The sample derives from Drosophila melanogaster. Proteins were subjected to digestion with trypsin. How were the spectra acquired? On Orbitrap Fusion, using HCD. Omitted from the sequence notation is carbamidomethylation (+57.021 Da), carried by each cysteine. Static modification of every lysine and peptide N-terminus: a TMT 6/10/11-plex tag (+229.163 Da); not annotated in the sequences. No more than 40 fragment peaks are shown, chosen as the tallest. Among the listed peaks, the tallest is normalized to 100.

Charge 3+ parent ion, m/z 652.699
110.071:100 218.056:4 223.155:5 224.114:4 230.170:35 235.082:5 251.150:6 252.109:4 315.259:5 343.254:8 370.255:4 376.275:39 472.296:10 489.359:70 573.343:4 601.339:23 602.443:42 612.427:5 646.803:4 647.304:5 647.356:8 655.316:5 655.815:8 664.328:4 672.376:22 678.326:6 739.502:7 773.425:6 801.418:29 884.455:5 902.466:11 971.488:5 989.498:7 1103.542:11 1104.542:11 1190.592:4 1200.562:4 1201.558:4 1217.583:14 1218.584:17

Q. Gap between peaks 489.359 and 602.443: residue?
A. They sit 113.084 apart, and that matches leucine or isoleucine (L/I) (residue mass 113.084).

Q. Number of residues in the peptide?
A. Peptide length = 13 residues.

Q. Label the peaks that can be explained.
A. y1 376.275, y2 489.359, y3 602.443, y4 739.502, y4^2 370.255, b1 343.254, b2 472.296, b3 601.339, b4 672.376, b5 801.418, b6 902.466, b7 989.498, b8 1103.542, b9 1217.583, b6-H2O 884.455, b7-H2O 971.488, b9-NH3 1200.562, a1 315.259, a3 573.343, a5 773.425, internal HL-CO 223.155, internal NH-CO 224.114, internal HL 251.150, internal NH 252.109, imm H 110.071, whole tag 230.170, b8 iso1 1104.542, b9-NH3 iso1 1201.558, b9 iso1 1218.584

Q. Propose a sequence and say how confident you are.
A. LEEAETSNNHLLK
Conf.: firm, 99%
Other contenders: none close

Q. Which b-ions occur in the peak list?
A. b1, b2, b3, b4, b5, b6, b7, b8 and b9.

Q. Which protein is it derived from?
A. LD07988p (Dmel\CG8578, Q9VXN3), residues 368 to 380.